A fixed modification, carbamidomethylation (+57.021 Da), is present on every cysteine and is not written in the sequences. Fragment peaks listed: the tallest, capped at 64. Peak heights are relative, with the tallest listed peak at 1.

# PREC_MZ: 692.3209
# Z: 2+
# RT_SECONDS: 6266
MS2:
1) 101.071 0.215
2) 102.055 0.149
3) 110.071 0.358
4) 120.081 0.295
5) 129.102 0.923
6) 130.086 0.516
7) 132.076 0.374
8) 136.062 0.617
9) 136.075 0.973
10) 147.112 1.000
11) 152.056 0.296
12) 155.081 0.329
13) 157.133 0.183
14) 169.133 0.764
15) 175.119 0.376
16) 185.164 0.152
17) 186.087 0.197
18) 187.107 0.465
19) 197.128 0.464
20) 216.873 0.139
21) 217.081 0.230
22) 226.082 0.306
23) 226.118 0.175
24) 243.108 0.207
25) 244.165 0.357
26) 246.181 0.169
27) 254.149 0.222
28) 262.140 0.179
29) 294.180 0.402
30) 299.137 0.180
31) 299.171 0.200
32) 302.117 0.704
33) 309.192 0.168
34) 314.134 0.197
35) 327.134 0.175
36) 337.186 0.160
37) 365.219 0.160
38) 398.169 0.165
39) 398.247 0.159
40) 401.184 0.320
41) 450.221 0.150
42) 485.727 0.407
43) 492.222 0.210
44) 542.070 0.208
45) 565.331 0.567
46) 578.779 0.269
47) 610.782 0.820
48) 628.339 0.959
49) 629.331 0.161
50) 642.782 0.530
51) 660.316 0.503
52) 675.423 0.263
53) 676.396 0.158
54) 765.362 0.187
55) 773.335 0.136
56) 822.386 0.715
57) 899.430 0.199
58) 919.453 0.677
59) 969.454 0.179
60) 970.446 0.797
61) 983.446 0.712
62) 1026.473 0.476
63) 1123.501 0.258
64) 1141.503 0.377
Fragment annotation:
  147.11 y1+
  246.18 y2+
  983.45 y8+
  642.78 y11++
  197.13 b2+
  254.15 b3+
  401.18 b4+
  129.10 y1-H2O+
  130.09 y1-NH3+
  919.45 y8-CH4SO+
  1123.50 y10-CH4SO+
  610.78 y11-CH4SO++
  337.19 b4-CH4SO+
  169.13 a2+
  660.32 p-CH4SO++
  302.12 int. PGM[Oxidation]
  101.07 immonium Q
  136.08 immonium Y
First choice: VPGM[Oxidation]PM[Oxidation]SDQYVK
Confidence: 99%
Modifications: oxidation on M4 and oxidation on M6
Formula: C59H94N14O20S2
Calculated monoisotopic mass: 1382.6210 Da
Precursor error: +4.5 ppm
Share of listed intensity explained: 42%
Bonds covered: 6 of 11
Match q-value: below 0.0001
Protein match: AP-3 complex subunit delta-1 (ap3d1, A0A8M3AM99)
Measured neutral mass: 1382.627 Da

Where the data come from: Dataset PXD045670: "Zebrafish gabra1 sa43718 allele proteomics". Organism of origin: Danio rerio. Proteins were proteolysed with trypsin. MS/MS acquired on Q Exactive.